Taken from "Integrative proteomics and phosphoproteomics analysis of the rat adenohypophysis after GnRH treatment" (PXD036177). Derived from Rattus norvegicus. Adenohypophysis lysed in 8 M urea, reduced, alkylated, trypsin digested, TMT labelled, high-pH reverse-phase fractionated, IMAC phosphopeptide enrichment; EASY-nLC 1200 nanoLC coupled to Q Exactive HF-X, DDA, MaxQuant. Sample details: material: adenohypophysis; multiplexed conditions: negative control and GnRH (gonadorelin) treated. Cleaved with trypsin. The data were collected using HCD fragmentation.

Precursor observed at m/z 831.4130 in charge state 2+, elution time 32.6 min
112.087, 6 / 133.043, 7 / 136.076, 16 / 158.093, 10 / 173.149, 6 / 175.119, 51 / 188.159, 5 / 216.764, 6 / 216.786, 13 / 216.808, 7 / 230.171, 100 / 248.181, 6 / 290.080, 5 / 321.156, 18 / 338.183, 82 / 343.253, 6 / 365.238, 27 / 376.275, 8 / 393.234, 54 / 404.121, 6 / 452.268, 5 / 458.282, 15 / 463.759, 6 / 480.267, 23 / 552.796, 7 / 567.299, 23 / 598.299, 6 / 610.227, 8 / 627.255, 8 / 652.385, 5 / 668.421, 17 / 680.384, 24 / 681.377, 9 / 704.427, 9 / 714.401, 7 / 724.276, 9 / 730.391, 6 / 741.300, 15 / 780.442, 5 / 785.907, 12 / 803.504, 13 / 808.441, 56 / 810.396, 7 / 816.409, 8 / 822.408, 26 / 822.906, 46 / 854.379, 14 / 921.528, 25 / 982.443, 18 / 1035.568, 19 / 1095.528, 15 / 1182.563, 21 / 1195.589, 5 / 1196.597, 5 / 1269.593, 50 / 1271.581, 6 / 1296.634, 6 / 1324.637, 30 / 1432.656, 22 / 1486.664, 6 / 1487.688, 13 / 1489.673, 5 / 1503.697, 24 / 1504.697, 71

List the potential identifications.
* (tmt)-YSSLQLNC(cam)EYR	confident, 99%

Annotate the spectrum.
| m/z | ion |
|---|---|
| 112.087 | imm. R-NH3 |
| 133.043 | imm. C(cam) |
| 136.076 | imm. Y |
| 158.093 | y1-NH3 |
| 175.119 | y1 |
| 230.171 | whole tag |
| 290.080 | internal-C(cam)E |
| 321.156 | y2-NH3 |
| 338.183 | y2 |
| 365.238 | a1 |
| 393.234 | b1 |
| 404.121 | internal-NC(cam)E |
| 452.268 | a2 |
| 480.267 | b2 |
| 567.299 | b3 |
| 610.227 | y4-NH3 |
| 627.255 | y4 |
| 652.385 | a4 |
| 680.384 | b4 |
| 724.276 | y5-NH3 |
| 741.300 | y5 |
| 780.442 | a5 |
| 808.441 | b5 |
| 822.408 | precursor-H2O++ |
| 822.906 | precursor-NH3++ |
| 854.379 | y6 |
| 921.528 | b6 |
| 982.443 | y7 |
| 1035.568 | b7 |
| 1095.528 | y8 |
| 1182.563 | y9 |
| 1195.589 | b8 |
| 1196.597 | b8 M+1 |
| 1269.593 | y10 |
| 1324.637 | b9 |

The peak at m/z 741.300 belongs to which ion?
That peak, m/z 741.300, is y5: the last 5 residues (NCEYR), charge 1+.

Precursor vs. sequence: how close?
Calculated m/z 831.4114 implies an error of +2.0 ppm.